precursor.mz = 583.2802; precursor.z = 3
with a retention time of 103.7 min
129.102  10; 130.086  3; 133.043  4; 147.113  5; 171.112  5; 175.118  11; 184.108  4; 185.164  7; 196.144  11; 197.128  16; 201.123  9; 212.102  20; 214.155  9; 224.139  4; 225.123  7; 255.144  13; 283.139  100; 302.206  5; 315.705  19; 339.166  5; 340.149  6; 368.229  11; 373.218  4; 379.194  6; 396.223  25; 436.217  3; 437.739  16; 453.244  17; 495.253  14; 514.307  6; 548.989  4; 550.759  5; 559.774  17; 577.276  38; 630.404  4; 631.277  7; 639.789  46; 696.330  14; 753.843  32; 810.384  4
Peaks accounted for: 175.118 y1 +R, 630.404 y5, 315.705 y5++, 373.218 y6++ +D, 437.739 y7++ +E, 495.253 y8++ +D, 559.774 y9++ +E, 639.789 y10++ +C[+57.0215], 696.330 y11++ +L, 753.843 y12++ +D, 810.384 y13++ +L, 514.307 y4-NH3, 631.277 y10-NH3++, 224.139 b2-H2O, 225.123 b2-NH3, 339.166 b3-H2O, 340.149 b3-NH3, 214.155 a2, 577.276 prec-H2O+++, 201.123 internal-SI, 133.043 imm. C(cam)
Peptide call: QLDLC[+57.0215]EDEDVSIRR (confidence 0.99)
Modifications: carbamidomethylation on C5
Calculated monoisotopic mass: 1746.8207 Da
Bond coverage: 10 of 13
From protein: Apoptosis inhibitor 5 (API5, Q9BZZ5)
Precursor neutral mass: 1746.819 Da

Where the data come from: The specimen is from Homo sapiens. Sample conditions: strain: K562; treatment: none (nuclear proteome); extract: nuclear extract, FASP digest; method: label-free, UPS2 spike-in. Frag. method: HCD.